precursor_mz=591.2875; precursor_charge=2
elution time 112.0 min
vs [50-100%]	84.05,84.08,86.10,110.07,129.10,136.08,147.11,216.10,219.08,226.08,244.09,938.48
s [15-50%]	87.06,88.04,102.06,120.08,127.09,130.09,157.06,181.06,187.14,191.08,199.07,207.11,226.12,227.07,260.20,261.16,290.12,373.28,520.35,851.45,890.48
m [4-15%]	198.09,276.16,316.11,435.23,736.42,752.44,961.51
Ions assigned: 147.11 y1; 260.20 y2; 373.28 y3; 520.35 y4; 736.42 y6; 851.45 y7; 938.48 y8; 244.09 b2; 129.10 y1-H2O; 130.09 y1-NH3; 226.08 b2-H2O; 227.07 b2-NH3; 87.06 a1; 216.10 a2; 84.05 E-H2O immonium; 84.08 K-NH3 immonium; 86.10 L/I immonium; 88.04 D immonium; 102.06 E immonium; 120.08 F immonium
What it could be:
  NESDTDFILK [99%]
Modifications: none | Elemental formula: C51H80N12O20 | Error: -0.6 ppm | Bond coverage: 7 of 9 | Observed mass: 1180.560 Da | Residues whose order the peaks leave open: N1-E2, T5-D6

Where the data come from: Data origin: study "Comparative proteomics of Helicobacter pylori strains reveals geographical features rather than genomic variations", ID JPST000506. Recorded for this sample: organism: Helicobacter pylori. The digesting enzyme was trypsin.